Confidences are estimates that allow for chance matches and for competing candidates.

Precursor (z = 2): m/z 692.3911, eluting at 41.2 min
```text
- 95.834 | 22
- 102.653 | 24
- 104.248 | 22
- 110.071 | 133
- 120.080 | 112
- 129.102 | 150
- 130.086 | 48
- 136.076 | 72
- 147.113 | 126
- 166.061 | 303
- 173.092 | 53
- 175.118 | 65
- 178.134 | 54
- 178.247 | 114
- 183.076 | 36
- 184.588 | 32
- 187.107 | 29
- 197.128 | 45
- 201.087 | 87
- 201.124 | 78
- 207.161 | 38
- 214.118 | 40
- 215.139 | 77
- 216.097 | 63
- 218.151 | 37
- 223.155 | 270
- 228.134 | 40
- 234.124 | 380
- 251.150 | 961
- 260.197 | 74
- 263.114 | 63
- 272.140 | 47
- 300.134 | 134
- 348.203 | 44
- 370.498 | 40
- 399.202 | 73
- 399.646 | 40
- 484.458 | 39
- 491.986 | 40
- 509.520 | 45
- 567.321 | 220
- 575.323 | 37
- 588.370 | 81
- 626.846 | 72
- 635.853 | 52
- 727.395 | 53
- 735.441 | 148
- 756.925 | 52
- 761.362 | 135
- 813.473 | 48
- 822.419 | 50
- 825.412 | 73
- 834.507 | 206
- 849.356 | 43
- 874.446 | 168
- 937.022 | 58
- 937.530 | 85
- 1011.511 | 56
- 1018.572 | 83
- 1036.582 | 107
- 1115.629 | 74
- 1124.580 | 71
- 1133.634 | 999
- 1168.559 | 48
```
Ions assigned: 147.113 [y1 +K], 260.197 [y2 +L], 588.370 [y6], 735.441 [y7 +F], 834.507 [y8 +V], 1036.582 [y9 +W(+15.99)], 1133.634 [y10 +P], 567.321 [y10++], 635.853 [y11++ +H], 251.150 [b2 +LH], 348.203 [b3 +P], 1011.511 [b9], 1124.580 [b10 +I], 129.102 [y1-H2O], 130.086 [y1-NH3], 1018.572 [y9-H2O], 1115.629 [y10-H2O], 626.846 [y11-H2O++], 223.155 [a2], 216.097 [internal-SGA], 272.140 [internal-PW(+15.99)-CO], 300.134 [internal-PW(+15.99)], 399.202 [internal-PW(+15.99)V], 110.071 [immonium H], 120.080 [immonium F]
Best candidate: LHPW(+15.99)VFSGAILK 90%
Mods: oxidation on W4
Monoisotopic mass: 1382.7711 Da
Mass error: -2.5 ppm
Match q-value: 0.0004
Neutral mass: 1382.768 Da
Stretches of unproven order: S7-A9

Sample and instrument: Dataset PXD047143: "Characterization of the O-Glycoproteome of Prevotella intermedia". The sample was prepared from Prevotella intermedia ATCC 25611 = DSM 20706. Recorded for this sample: strain: ATCC 25611. Digestion: trypsin. Run on Orbitrap Fusion Lumos.